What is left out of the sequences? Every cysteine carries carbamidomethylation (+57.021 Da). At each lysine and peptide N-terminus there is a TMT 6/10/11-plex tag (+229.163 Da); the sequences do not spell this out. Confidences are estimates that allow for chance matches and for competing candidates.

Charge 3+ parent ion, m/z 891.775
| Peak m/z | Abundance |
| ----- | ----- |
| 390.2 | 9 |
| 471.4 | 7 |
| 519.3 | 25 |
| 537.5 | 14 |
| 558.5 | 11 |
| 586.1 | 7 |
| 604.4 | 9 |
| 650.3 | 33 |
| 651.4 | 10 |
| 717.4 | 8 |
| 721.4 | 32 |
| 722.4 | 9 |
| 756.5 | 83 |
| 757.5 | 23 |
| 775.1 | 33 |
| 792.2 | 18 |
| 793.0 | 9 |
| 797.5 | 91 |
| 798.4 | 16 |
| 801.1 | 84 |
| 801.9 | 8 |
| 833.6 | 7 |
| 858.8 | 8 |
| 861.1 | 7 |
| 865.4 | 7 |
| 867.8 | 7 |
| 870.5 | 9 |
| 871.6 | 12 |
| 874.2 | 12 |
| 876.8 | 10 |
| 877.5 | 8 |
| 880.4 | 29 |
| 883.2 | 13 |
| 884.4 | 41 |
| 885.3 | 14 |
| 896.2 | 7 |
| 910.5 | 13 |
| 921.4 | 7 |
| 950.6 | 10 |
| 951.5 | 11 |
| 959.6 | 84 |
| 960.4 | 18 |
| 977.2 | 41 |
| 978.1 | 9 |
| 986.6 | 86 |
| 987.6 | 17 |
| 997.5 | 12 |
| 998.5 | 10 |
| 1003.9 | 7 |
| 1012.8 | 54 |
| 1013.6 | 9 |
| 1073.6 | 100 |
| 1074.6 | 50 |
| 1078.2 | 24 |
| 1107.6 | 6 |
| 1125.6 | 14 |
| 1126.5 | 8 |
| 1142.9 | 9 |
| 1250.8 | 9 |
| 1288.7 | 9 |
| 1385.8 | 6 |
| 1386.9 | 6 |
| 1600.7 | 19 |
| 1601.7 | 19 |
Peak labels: 390.2 y3+; 519.3 y4+; 650.3 y5+; 721.4 y6+; 884.4 y7+; 997.5 y8+; 1125.6 y9+; 1288.7 y10+; 1600.7 y13+; 801.1 y13++; 959.6 y16++; 471.4 b2+; 558.5 b3+; 756.5 b5+; 910.5 b7+; 1073.6 b8+; 537.5 b8++; 586.1 b9++; 1385.8 b11+; 775.1 b12++; 977.2 b15++; 1012.8 b16++; 1078.2 b17++; 1142.9 b18++; 1107.6 y9-H2O+; 950.6 y16-H2O++; 651.4 y5+ isotope; 722.4 y6+ isotope; 757.5 b5+ isotope; 885.3 y7+ isotope; 998.5 y8+ isotope; 1074.6 b8+ isotope; 1126.5 y9+ isotope; 1386.9 b11+ isotope; 1601.7 y13+ isotope
Candidate: QLSPTPGYPSQYQLYAMENTR
Reliability: 0.99
Share of listed intensity explained: 67%
Cleavages seen: 14 of 20
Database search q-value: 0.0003
Source protein: Nuclear receptor corepressor 1 (NCOR1, O75376)
Observed mass: 2672.303 Da

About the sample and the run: Organism of origin: Homo sapiens. Proteolysis: trypsin. Fragmentation by CID; spectra measured on Orbitrap Fusion Lumos. Fragment m/z values are accurate only to about 0.5.